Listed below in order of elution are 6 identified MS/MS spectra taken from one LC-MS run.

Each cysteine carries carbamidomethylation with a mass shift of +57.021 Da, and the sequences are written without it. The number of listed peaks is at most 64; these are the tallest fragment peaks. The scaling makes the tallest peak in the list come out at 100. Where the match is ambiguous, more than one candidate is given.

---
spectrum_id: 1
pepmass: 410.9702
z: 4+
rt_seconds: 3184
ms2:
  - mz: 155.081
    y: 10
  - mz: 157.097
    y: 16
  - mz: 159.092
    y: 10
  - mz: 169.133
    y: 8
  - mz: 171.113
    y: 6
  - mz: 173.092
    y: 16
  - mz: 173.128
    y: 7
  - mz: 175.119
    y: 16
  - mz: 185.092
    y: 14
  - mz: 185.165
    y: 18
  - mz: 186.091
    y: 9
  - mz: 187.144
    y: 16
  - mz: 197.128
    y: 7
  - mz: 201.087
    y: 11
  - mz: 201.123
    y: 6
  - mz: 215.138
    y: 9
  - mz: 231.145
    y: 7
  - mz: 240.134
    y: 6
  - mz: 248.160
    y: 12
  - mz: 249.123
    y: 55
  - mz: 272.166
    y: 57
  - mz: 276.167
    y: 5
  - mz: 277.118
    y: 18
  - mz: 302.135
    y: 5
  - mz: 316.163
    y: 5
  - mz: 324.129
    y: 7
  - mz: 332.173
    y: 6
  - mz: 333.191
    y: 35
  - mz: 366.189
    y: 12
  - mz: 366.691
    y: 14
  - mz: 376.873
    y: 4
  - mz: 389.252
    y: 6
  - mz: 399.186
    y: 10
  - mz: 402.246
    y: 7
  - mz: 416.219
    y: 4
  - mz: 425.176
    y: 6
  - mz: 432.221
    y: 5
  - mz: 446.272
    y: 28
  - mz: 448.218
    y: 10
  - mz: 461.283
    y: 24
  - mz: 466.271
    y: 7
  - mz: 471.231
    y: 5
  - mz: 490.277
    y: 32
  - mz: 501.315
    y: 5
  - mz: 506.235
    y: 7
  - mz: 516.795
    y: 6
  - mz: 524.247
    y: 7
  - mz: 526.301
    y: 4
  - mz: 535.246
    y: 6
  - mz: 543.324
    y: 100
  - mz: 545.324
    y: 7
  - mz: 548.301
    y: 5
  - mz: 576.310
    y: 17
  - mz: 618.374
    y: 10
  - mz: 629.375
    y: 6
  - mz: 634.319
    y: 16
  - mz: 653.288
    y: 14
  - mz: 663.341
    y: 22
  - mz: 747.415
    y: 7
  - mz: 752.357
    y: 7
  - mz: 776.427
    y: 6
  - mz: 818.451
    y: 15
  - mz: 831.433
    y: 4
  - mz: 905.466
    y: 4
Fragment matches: y4+ (461.28), y4++ (231.15), y5+ +D (576.31), y6+ +S (663.34), y6++ (332.17), y7+ +L (776.43), y8+ +E (905.47), a2+ (185.17)
Candidate sequences: {"LVDAHTVELSDGTRK": 0.90}
Modifications: none | Order not shown by the fragments: L1-V7, G12-K15
Likely interfering peptide: AETLAEKPAFR [z=3] - y1+ (175.12), b2+ (201.09), b3+ (302.14), y4+ (490.28), y5+ (618.37), y6+ (747.42), y7+ (818.45)

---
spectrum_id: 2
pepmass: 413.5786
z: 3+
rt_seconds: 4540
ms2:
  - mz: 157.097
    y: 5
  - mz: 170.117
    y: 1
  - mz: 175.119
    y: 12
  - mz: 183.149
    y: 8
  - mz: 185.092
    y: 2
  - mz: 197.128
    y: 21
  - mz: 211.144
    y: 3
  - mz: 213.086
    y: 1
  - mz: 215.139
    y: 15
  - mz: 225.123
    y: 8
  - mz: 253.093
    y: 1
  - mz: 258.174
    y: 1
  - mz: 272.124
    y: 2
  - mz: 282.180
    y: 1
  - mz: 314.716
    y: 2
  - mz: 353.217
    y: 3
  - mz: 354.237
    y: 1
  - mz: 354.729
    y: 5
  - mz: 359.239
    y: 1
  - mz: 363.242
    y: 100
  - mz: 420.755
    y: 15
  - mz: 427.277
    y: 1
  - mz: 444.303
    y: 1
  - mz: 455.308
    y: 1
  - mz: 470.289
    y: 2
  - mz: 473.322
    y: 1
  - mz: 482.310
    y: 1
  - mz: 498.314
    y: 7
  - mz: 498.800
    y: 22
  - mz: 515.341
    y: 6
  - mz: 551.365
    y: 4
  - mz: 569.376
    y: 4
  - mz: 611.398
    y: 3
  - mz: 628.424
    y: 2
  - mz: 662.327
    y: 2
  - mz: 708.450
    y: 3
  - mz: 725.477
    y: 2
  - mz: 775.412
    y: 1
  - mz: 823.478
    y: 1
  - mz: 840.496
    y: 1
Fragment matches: y1+ +R (175.12), y3+ +LR (444.30), y4+ +A (515.34), y4++ (258.17), y5+ +I (628.42), y5++ (314.72), y6+ +P (725.48), y6++ (363.24), y7+ +D (840.50), y7++ (420.76), y8++ +V (470.29), y9++ +G (498.80), y3-NH3+ (427.28), y4-NH3+ (498.31), y5-NH3+ (611.40), y6-NH3+ (708.45), y6-NH3++ (354.73), y7-NH3+ (823.48), b2-H2O+ (225.12), a2+ (215.14), int GV (157.10), int PI-CO (183.15), int DP-CO (185.09), int PI (211.14), int DP (213.09), int GVD (272.12), int PIA (282.18), int PIALR (551.37)
Candidate sequences: {"ELGVDPIALRR": 0.99}
Modifications: none | Order not shown by the fragments: E1-L2, L9-R10

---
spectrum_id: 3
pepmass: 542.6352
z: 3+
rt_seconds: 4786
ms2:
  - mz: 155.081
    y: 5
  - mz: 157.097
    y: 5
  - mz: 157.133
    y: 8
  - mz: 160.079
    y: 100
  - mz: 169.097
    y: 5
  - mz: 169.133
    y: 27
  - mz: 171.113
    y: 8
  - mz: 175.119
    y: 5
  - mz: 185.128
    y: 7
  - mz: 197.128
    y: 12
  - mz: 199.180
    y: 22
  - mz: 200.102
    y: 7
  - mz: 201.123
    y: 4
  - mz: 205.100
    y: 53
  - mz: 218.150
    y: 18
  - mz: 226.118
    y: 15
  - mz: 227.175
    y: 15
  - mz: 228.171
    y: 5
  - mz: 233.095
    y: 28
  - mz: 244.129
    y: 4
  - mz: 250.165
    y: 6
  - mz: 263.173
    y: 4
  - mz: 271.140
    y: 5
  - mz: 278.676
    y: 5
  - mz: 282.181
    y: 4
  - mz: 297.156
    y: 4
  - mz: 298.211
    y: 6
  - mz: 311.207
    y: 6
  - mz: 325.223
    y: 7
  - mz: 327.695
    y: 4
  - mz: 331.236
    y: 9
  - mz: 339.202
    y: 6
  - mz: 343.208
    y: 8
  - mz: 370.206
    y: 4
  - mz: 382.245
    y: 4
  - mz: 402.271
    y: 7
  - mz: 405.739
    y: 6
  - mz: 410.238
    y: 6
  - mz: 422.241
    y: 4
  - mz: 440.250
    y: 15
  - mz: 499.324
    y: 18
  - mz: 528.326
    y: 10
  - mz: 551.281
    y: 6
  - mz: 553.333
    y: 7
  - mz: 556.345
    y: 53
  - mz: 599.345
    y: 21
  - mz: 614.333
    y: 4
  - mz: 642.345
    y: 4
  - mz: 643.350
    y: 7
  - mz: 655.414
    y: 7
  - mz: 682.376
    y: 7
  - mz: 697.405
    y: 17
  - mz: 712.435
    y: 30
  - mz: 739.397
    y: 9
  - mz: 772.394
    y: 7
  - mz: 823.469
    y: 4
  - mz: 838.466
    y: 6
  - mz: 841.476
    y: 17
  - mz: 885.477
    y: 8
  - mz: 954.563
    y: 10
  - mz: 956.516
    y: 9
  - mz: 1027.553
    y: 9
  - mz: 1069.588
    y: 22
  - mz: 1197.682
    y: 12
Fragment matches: y2+ +AK (218.15), y3+ +L (331.24), y4+ +A (402.27), y5+ +P (499.32), y5++ (250.17), y6+ +G (556.35), y6++ (278.68), y7+ +V (655.41), y8+ +G (712.44), y9+ +E (841.48), y10+ +I (954.56), y11+ +D (1069.59), y12+ +K (1197.68), y12++ (599.35), y14++ +PV (697.41), b2+ +MT (233.10), y2-NH3+ (201.12), y9-H2O+ (823.47), a2+ (205.10), int GP (155.08), int GV (157.10), int AL-CO (157.13), int PA (169.10), int PV-CO (169.13), int AL (185.13), int PV (197.13), int GPA (226.12), int VK (228.17), int KD (244.13), int PAL (282.18), int PVK (325.22), int GPAL (339.20), int PVKD (440.25), int PVKDI (553.33), int PVKDIE (682.38)
Candidate sequences: {"MTPVKDIEGVGPALAK": 0.99}
Modifications: none | Order not shown by the fragments: M1-T2, P3-V4, A15-K16
Likely interfering peptide: LLAVAQAALEDGKPAR [z=3] - y1+ (175.12), b2+ (227.18), b3+ (298.21), y3+ (343.21), y5+ (528.33), y6+ (643.35), y7+ (772.39), y8+ (885.48), y9+ (956.52), y10+ (1027.55)

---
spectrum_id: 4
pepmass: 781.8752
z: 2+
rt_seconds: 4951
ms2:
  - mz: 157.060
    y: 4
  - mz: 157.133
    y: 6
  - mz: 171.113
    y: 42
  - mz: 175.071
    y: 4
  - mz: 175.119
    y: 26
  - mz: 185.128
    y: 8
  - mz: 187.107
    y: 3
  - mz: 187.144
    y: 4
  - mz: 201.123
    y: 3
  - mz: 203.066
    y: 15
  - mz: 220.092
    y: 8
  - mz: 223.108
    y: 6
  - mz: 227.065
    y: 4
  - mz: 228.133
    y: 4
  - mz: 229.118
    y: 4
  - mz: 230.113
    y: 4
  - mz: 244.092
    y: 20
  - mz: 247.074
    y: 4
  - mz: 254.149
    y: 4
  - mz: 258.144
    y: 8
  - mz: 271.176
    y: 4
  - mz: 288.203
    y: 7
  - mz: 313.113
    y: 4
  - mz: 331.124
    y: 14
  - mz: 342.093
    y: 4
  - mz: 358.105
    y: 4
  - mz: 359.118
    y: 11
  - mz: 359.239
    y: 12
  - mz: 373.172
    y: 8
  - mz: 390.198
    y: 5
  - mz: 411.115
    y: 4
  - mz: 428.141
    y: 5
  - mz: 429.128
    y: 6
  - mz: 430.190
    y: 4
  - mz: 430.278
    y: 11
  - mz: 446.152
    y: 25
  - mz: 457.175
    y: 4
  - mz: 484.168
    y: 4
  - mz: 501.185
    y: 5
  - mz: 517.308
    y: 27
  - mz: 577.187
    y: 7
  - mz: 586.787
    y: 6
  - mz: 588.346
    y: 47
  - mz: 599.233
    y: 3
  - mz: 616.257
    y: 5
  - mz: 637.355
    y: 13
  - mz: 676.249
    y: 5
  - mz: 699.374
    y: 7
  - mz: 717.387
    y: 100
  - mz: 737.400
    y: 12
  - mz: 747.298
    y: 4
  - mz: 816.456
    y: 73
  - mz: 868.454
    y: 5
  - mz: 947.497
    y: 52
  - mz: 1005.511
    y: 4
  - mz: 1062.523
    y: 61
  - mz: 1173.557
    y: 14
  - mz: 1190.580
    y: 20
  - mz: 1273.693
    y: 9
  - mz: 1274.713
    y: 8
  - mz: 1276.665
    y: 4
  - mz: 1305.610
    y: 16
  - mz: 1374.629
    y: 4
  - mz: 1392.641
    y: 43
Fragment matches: y1+ +R (175.12), y2+ +L (288.20), y3+ +A (359.24), y4+ +A (430.28), y5+ +S (517.31), y6+ +A (588.35), y7+ +E (717.39), y8+ +V (816.46), y9+ +M (947.50), y10+ +D (1062.52), y11+ +Q (1190.58), y12+ +D (1305.61), y13+ +S (1392.64), b2+ +AV (171.11), b3+ +S (258.14), b4+ +D (373.17), b6+ +QD (616.26), b7+ +M (747.30), y2-NH3+ (271.18), y7-H2O+ (699.37), y11-NH3+ (1173.56), y11-H2O++ (586.79), y13-H2O+ (1374.63), b6-NH3+ (599.23), int AL-CO (157.13), int SD-CO (175.07), int AL (185.13), int VS (187.11), int VE-CO (201.12), int SD (203.07), int VE (229.12), int ASA (230.11), int DQ (244.09), int DM (247.07), int SDQ-H2O (313.11), int SDQ (331.12), int DQD (359.12), int VSDQ (430.19), int SDQD (446.15)
Candidate sequences: {"AVSDQDMVEASAALR": 0.99}
Modifications: none | Order not shown by the fragments: A1-V2

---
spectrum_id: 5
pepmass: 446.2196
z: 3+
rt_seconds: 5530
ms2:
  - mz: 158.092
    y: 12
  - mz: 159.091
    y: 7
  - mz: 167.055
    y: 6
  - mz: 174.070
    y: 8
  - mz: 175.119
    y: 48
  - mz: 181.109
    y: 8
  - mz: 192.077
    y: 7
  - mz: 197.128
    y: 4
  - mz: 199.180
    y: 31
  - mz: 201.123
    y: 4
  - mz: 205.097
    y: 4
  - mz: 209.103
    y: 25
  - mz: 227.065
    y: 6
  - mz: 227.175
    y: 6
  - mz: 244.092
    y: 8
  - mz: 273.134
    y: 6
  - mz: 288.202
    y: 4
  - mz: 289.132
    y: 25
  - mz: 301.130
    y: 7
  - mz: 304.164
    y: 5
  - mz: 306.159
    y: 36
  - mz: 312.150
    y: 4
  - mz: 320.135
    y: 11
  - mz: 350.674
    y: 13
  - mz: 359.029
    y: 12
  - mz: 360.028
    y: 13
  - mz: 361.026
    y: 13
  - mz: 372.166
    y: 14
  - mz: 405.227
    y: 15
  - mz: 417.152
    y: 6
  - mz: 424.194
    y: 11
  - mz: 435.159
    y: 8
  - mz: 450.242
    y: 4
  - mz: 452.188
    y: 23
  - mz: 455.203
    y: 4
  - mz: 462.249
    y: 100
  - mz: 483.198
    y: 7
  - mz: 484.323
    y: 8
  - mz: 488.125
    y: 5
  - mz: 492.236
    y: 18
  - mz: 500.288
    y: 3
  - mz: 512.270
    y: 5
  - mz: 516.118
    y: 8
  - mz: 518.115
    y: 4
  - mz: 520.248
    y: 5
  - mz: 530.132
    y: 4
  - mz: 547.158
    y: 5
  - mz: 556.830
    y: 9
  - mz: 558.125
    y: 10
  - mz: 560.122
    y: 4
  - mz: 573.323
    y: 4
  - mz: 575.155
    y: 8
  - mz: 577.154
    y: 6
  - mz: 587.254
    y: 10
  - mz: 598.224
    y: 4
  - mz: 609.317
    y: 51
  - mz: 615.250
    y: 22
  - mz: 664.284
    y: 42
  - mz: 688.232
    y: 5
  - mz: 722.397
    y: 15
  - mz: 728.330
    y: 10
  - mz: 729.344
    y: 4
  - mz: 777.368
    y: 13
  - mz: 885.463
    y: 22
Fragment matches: y1+ +R (175.12), y2+ +M (306.16), y3+ +V (405.23), y4+ +G (462.25), y5+ +F (609.32), y6+ +L (722.40), y7+ +Y (885.46), b2+ +DQ (244.09), b4+ +AH (452.19), b5+ +Y (615.25), b6+ +L (728.33), y1-NH3+ (158.09), y2-NH3+ (289.13), b2-NH3+ (227.07), b4-NH3+ (435.16), b5-NH3+ (598.22), a4+ (424.19), a5+ (587.25), int AH-CO (181.11), int FG (205.10), int AH (209.10), int HY-CO (273.13), int HY (301.13), int FGV (304.16), int AHY (372.17)
Candidate sequences: {"DQAHYLFGVMR": 0.99}
Modifications: none | Order not shown by the fragments: D1-Q2, A3-H4

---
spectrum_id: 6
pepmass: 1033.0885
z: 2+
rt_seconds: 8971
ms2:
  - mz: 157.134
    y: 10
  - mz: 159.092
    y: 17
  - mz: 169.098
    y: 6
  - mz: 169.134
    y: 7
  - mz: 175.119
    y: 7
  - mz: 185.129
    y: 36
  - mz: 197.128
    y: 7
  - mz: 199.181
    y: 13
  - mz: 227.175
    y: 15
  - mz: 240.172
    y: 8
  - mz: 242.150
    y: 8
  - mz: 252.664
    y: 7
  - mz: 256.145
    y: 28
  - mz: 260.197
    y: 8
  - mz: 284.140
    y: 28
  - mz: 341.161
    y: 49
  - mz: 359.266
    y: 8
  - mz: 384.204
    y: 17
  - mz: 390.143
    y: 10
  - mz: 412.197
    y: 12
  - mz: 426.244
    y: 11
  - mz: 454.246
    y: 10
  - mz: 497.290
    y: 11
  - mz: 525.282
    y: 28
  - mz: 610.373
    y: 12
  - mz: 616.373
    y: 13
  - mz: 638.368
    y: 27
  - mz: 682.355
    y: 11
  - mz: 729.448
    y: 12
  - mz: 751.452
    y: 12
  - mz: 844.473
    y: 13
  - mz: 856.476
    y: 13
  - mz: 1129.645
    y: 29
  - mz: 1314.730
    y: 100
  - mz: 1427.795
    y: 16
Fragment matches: y2+ +LK (260.20), y3+ +V (359.27), y6+ +GAE (616.37), y7+ +L (729.45), y8+ +D (844.47), y11+ +TLA (1129.65), y13+ +GQ (1314.73), y14+ +I (1427.80), b2+ +IL (227.18), b6+ (638.37), b7+ +I (751.45), a2+ (199.18), a6+ (610.37), int LA-CO (157.13), int LA (185.13), int LAG (242.15), int PW-CO (256.15), int PW (284.14), int GPW (341.16), int AGPW (412.20), int GPWI (454.25), imm. W (159.09)
Candidate sequences: {"ILAGPWIGQTLADLGAEVLK": 0.90}
Modifications: none | Order not shown by the fragments: A3-W6, G8-Q9, T10-A12, G15-E17, L19-K20

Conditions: Species in the dataset: Alteromonas macleodii and Ruegeria pomeroyi DSS-3. Sample conditions: strain: DSS-3; material: cells; medium: acetate. The protease here was trypsin. Instrument = Orbitrap Fusion.